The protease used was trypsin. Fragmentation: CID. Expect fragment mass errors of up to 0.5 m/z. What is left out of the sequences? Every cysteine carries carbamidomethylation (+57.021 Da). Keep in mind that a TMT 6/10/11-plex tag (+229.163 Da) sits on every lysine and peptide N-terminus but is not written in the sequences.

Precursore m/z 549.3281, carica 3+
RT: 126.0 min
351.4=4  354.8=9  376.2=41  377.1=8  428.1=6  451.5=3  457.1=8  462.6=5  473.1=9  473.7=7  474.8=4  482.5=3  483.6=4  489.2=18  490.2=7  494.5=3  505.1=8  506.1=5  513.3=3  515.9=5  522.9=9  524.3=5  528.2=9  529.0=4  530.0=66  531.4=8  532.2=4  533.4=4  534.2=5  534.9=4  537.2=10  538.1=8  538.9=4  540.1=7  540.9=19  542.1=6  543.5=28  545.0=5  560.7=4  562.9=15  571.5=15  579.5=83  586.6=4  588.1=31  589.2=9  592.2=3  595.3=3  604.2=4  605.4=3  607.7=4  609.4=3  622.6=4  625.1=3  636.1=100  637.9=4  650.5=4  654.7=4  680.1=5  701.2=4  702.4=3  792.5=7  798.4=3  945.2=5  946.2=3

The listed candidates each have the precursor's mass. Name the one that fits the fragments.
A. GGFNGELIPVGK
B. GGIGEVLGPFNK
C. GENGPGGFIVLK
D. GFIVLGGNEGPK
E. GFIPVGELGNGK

The answer is C, GENGPGGFIVLK.

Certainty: strong
Runners-up: FFRFCVAIK [very weak]
Annotation (top candidate): 376.2 y1+, 377.1 y1+ 13C, 473.1 b8++, 489.2 y2+, 490.2 y2+ 13C, 543.5 precursor-H2O+++, 579.5 b10++, 588.1 y3+, 589.2 y3+ 13C, 636.1 b11++, 945.2 b8+, 946.2 b8+ 13C